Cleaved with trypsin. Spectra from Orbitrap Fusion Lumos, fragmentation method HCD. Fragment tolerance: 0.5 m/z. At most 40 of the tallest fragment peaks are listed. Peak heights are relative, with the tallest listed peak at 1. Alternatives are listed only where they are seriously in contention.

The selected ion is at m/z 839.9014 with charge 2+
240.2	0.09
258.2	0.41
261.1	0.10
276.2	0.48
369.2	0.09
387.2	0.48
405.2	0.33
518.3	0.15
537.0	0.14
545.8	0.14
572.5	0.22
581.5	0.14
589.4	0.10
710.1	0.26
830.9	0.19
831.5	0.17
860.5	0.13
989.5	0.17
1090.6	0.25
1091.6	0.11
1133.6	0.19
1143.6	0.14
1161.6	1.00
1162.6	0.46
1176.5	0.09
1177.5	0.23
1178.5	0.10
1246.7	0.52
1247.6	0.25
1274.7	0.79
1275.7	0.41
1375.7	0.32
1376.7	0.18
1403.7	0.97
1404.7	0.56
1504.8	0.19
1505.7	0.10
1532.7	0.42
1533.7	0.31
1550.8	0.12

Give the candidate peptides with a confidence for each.
MENTLRDETAIEEK
Probability correct: 99%

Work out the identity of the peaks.
258.2 [y(2)-H2O], 261.1 [b(2)], 276.2 [y(2)], 387.2 [y(3)-H2O], 405.2 [y(3)], 518.3 [y(4)], 537.0 [y(9)-H2O^2 or b(9)-H2O^2], 545.8 [y(9)^2 or b(9)^2], 581.5 [b(10)^2], 589.4 [y(5) or b(5)], 710.1 [y(12)^2], 830.9 [p-H2O^2], 860.5 [b(7)], 989.5 [b(8)], 1090.6 [y(9)], 1091.6 [y(9) iso1], 1133.6 [a(10)], 1143.6 [b(10)-H2O], 1161.6 [b(10)], 1162.6 [b(10) iso1], 1274.7 [b(11)], 1275.7 [b(11) iso1], 1403.7 [b(12)], 1404.7 [b(12) iso1], 1504.8 [a(13)], 1532.7 [b(13)], 1533.7 [b(13) iso1]

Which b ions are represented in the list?
b2, b7, b8, b10, b11, b12 and b13.

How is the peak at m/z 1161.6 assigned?
The annotation at m/z 1161.6 is b(10), which stands for the first 10 residues (MENTLRDETA), charge 1+.

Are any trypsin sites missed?
missed=1; after R6.